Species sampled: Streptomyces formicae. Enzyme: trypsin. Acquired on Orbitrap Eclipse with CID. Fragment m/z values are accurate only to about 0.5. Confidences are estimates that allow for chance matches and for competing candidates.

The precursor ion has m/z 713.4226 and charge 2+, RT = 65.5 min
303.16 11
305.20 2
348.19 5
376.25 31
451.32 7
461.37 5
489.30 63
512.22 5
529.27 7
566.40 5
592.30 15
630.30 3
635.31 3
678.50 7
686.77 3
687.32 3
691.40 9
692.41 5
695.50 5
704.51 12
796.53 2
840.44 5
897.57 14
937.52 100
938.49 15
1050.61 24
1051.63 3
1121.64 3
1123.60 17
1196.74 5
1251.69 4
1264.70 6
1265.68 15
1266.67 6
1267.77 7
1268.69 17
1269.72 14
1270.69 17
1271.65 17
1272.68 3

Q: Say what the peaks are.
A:
- y2, 303.16
- y4, 529.27
- y5, 630.30
- y7, 840.44
- y8, 937.52
- y9, 1050.61
- b1, 376.25
- b2, 489.30
- b5, 796.53
- b6, 897.57
- b8, 1123.60
- b9, 1251.69
- y4-NH3, 512.22
- a1, 348.19
- a2, 461.37
- prec-H2O^2, 704.51
- y8 13C, 938.49
- y9 13C, 1051.63

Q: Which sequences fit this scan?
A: [TMTpro]-ALPPLTPEQR
Confidence in the match: 99%

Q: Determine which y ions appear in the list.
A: y2, y4, y5, y7, y8 and y9.

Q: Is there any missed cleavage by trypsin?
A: None.